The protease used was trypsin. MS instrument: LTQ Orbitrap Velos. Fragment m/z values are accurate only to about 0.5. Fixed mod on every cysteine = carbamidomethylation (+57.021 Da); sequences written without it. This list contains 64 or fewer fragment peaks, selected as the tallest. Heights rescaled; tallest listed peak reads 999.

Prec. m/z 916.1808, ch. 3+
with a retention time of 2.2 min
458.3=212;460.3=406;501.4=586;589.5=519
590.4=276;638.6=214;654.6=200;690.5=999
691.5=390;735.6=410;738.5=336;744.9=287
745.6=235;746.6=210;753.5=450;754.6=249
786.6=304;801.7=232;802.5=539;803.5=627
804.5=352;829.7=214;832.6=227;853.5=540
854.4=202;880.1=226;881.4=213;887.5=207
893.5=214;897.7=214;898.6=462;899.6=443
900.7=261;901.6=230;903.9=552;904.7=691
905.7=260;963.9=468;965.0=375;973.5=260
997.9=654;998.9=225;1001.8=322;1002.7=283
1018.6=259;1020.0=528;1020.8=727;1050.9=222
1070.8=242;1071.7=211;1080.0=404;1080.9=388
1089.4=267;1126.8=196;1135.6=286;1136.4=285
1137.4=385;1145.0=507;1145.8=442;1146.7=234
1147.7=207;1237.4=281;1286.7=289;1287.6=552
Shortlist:
1. SLGSLPVVPLALENPIELTLTEWVR, probability 99%
Elemental formula: C127H208N30O37 | Bond coverage: 11 of 24 | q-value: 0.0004 | Stretches of unproven order: S1-L5, P6-V7, P9-P15, I16-L18
Peak annotations:
458.3=212 b5;460.3=406 y3;501.4=586 n/a;589.5=519 y4
590.4=276 n/a;638.6=214 n/a;654.6=200 b7;690.5=999 y5
691.5=390 y5 13C;735.6=410 n/a;738.5=336 n/a;744.9=287 b15²⁺
745.6=235 n/a;746.6=210 n/a;753.5=450 b8;754.6=249 b8 13C
786.6=304 n/a;801.7=232 n/a;802.5=539 n/a;803.5=627 y6
804.5=352 y6 13C;829.7=214 n/a;832.6=227 b9-H2O;853.5=540 n/a
854.4=202 n/a;880.1=226 n/a;881.4=213 n/a;887.5=207 y7-NH3
893.5=214 n/a;897.7=214 n/a;898.6=462 n/a;899.6=443 n/a
900.7=261 n/a;901.6=230 n/a;903.9=552 n/a;904.7=691 y7
905.7=260 y7 13C;963.9=468 b19-H2O²⁺ or b10;965.0=375 n/a;973.5=260 n/a
997.9=654 y17²⁺;998.9=225 n/a;1001.8=322 n/a;1002.7=283 n/a
1018.6=259 n/a;1020.0=528 n/a;1020.8=727 n/a;1050.9=222 n/a
1070.8=242 b21-H2O²⁺;1071.7=211 n/a;1080.0=404 b21²⁺;1080.9=388 n/a
1089.4=267 n/a;1126.8=196 n/a;1135.6=286 n/a;1136.4=285 n/a
1137.4=385 n/a;1145.0=507 n/a;1145.8=442 n/a;1146.7=234 n/a
1147.7=207 n/a;1237.4=281 b23²⁺;1286.7=289 b24²⁺;1287.6=552 n/a